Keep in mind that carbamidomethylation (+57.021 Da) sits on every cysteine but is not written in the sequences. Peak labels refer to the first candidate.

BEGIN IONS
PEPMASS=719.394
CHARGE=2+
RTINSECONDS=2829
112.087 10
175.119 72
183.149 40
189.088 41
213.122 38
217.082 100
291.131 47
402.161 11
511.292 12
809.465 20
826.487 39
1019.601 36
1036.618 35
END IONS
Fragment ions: 175.119 y1 | 826.487 y7 | 1036.618 y9 | 217.082 b2 | 402.161 b4 | 809.465 y7-NH3 | 1019.601 y9-NH3 | 189.088 a2 | 112.087 Imm-R-NH3
Candidate sequences:
  SEGQPIPEVGLRR - highly likely, 90%
PTMs: none
Cleavages seen: 4 of 12
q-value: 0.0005
Precursor neutral mass: 1436.773 Da
Order not fixed by the main ion series: S1-E2, G3-Q4, P5-I6, P7-R12

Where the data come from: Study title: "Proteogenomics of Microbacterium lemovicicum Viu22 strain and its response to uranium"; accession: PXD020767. The sample originates from Microbacterium sp. LEw-1055. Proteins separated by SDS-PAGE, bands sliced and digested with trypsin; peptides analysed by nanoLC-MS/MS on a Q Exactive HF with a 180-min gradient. Experimental condition: strain: Viu22. The peptides come from proteins digested with trypsin. Spectra were acquired on Q Exactive HF.